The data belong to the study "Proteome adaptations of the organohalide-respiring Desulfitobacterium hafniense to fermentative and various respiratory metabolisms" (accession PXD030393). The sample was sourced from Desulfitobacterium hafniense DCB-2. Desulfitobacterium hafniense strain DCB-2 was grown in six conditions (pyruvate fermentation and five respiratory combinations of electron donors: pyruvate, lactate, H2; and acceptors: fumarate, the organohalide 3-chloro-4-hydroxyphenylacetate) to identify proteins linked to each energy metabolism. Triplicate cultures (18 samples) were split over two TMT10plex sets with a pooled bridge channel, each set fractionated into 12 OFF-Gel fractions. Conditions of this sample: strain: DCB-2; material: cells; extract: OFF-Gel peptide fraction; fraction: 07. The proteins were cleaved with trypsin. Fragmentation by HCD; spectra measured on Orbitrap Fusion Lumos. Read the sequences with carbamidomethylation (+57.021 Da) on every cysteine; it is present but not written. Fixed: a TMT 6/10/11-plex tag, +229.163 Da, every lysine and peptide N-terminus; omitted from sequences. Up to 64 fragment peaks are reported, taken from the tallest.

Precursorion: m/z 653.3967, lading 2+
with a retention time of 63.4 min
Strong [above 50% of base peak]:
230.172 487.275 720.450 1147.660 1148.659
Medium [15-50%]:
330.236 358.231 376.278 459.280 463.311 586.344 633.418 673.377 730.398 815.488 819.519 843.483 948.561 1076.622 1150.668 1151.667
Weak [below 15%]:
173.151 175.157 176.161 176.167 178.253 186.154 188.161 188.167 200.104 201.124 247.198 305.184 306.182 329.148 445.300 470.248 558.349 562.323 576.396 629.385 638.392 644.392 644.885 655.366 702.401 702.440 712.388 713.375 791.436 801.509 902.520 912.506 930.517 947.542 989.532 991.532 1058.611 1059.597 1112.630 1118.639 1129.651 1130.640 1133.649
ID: QEVSGISK
Match confidence: high, 99%
Mods: only the fixed ones; Chemical formula: C51[13C]8H102N12[15N]2O18; Precursor mass error: +6.3 ppm; Share of listed intensity explained: 68%; Bonds covered: 7 of 7; Neutral mass: 1304.779 Da; Residues whose order the peaks leave open: none
Fragment ions:
mz,ion
201.124,IS internal
230.172,cleaved tag
330.236,a1
358.231,b1
376.278,y1
445.300,y2-H2O
459.280,a2
463.311,y2
470.248,b2-NH3
487.275,b2
558.349,a3
576.396,y3
586.344,b3
633.418,y4
644.392,precursor-H2O++
644.885,precursor-NH3++
655.366,b4-H2O
673.377,b4
702.401,a5
702.440,y5-H2O
712.388,b5-H2O
713.375,b5-NH3
720.450,y5
730.398,b5
801.509,y6-H2O
815.488,a6
819.519,y6
843.483,b6
902.520,a7
912.506,b7-H2O
930.517,b7
948.561,y7